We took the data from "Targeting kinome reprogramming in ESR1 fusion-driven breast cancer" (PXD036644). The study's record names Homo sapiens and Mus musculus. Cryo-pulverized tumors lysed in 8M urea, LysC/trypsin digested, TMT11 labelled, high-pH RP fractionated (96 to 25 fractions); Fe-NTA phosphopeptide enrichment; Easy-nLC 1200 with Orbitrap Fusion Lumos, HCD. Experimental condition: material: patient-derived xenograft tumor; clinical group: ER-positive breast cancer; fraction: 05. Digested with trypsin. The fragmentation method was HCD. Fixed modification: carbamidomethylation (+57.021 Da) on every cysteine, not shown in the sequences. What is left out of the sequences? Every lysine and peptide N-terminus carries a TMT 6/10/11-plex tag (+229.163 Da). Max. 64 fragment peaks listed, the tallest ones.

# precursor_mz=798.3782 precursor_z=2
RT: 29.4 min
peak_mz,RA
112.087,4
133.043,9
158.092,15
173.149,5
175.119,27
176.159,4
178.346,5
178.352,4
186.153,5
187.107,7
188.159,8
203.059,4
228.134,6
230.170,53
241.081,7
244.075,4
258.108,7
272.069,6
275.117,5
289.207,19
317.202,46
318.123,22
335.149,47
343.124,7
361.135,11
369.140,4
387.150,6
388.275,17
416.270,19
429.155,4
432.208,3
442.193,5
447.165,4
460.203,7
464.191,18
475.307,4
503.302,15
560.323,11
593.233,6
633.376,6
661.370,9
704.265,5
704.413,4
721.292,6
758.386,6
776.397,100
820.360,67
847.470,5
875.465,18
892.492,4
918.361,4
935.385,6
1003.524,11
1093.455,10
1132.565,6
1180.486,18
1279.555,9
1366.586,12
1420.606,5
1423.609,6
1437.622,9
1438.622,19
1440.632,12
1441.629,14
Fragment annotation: y1 +R = 175.119, y2 +C = 335.149, y3 +E = 464.191, y4 +E = 593.233, y5 +Q = 721.292, y6 +V = 820.360, y7 +D = 935.385, y9 +GT = 1093.455, y10 +S = 1180.486, y11 +V = 1279.555, b1 +S = 317.202, b2 +V = 416.270, b3 +S = 503.302, b4 +G = 560.323, b5 +T = 661.370, b6 +D = 776.397, b7 +V = 875.465, b8 +Q = 1003.524, b9 +E = 1132.565, y1-NH3 = 158.092, y2-NH3 = 318.123, y3-NH3 = 447.165, y5-NH3 = 704.265, y7-NH3 = 918.361, b6-H2O = 758.386, a1 = 289.207, a2 = 388.275, a3 = 475.307, a5 = 633.376, a7 = 847.470, VS internal = 187.107, VQ internal = 228.134, QE internal = 258.108, SGTD internal = 361.135, QEE-H2O internal = 369.140, QEE internal = 387.150, Imm-R-NH3 = 112.087, Imm-C(cam) = 133.043, tag ion = 230.170
Ranked matches:
1. SVSGTDVQEECR - almost certain
Mods: only the fixed ones
Calculated monoisotopic mass: 1594.7460 Da
Mass error: -2.6 ppm
Cleavages seen: 11 of 11
Protein's organism: Homo sapiens
Neutral mass: 1594.742 Da